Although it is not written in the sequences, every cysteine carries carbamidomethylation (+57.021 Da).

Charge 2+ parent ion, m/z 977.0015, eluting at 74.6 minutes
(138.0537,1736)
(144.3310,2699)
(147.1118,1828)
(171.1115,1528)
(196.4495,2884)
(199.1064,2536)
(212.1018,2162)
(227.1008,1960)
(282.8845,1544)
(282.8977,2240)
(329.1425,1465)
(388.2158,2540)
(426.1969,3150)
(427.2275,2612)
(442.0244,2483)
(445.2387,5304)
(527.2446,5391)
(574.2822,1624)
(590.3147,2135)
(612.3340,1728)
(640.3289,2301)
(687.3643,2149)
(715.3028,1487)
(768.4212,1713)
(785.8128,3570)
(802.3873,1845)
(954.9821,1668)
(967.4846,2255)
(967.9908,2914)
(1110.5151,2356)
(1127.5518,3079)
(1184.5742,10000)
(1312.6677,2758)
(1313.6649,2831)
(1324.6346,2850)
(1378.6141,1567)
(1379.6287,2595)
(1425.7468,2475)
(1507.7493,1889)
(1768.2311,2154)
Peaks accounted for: y1 +K 147.1118, y4 +PSG 388.2158, y5 +G 445.2387, y6 +E 574.2822, y7 +I 687.3643, y8 +D 802.3873, y11 +PEV 1127.5518, y12 +G 1184.5742, y13 +K 1312.6677, y14 +I 1425.7468, b2 +TP 199.1064, b5 +NVD 527.2446, b6 +I 640.3289, b7 +K 768.4212, b14 1507.7493, y5-H2O 427.2275, y11-NH3 1110.5151, a2 171.1115, a6 612.3340, parent-H2O²⁺ 967.4846, parent-NH3²⁺ 967.9908, PN internal 212.1018, PE internal 227.1008, NVD internal 329.1425, PNVD internal 426.1969, y13 isotope 1313.6649
Match: TPNVDIKGPEVDIEGPSGK isolated at M+1 90%
Chemical formula: C84H138N22O31 | Cleavages seen: 11 of 18 | Residues whose order the peaks leave open: T1-P2, N3-D5, P9-V11, P16-G18

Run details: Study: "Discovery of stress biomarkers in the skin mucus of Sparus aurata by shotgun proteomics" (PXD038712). This one is from Sparus aurata. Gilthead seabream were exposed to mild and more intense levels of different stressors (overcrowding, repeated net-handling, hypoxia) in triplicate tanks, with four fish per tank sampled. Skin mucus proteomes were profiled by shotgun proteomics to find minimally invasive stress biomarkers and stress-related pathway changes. The sample: material: skin mucus; treatment: hypoxia. Digested with trypsin. Spectra were acquired on Q Exactive.